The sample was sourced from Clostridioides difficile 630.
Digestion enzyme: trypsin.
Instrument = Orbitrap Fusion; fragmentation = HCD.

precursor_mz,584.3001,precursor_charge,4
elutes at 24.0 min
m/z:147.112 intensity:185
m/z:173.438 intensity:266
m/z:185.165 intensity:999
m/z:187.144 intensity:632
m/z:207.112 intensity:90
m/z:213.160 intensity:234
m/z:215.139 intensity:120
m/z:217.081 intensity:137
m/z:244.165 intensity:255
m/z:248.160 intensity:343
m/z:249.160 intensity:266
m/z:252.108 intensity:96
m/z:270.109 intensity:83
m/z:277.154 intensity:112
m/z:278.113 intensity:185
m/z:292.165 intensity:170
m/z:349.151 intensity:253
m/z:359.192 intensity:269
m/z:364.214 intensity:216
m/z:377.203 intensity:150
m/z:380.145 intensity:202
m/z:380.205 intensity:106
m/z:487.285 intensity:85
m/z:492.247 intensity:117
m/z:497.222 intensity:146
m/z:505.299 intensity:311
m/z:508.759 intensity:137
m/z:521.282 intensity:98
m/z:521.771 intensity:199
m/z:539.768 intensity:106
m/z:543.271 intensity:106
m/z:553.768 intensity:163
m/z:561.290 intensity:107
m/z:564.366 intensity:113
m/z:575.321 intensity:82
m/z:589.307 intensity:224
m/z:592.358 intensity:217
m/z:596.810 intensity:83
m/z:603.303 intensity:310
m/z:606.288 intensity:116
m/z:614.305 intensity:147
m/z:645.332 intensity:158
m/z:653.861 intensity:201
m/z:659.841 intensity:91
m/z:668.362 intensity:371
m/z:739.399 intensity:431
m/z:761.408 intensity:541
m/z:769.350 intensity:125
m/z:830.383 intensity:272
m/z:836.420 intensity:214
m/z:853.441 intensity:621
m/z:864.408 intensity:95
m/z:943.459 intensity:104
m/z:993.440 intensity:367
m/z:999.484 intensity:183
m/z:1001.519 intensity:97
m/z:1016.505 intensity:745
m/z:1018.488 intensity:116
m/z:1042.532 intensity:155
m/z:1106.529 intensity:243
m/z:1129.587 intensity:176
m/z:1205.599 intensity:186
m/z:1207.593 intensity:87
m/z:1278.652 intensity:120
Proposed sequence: VIKNHYASEYIYNAYKETK, probability 0.99
PTMs: none
Formula: C108H160N26O32
Intensity explained: 61%
Backbone bonds with an ion: 12 of 18
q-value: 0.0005
Taxon: Clostridioides difficile
Observed mass: 2333.171 Da
Stretches of unproven order: V1-I2, K3-H5, Y6-E9
Fragment matches: 147.112 [y1 +K] | 248.160 [y2 +T] | 377.203 [y3 +E] | 505.299 [y4 +K] | 668.362 [y5 +Y] | 739.399 [y6 +A] | 853.441 [y7 +N] | 1016.505 [y8 +Y] | 508.759 [y8(2+)] | 1129.587 [y9 +I] | 213.160 [b2 +VI] | 592.358 [b5 +KNH] | 1042.532 [b9] | 521.771 [b9(2+)] | 1205.599 [b10 +Y] | 603.303 [b10(2+)] | 659.841 [b11(2+) +I] | 359.192 [y3-H2O] | 487.285 [y4-H2O] | 836.420 [y7-NH3] | 999.484 [y8-NH3] | 185.165 [a2] | 564.366 [a5] | 217.081 [internal-SE] | 249.160 [internal-YI-CO] | 252.108 [internal-NH] | 277.154 [internal-YI] | 278.113 [internal-YN] | 292.165 [internal-YK] | 349.151 [internal-YNA] | 380.145 [internal-SEY] | 380.205 [internal-KNH] | 492.247 [internal-AYKE] | 543.271 [internal-KNHY]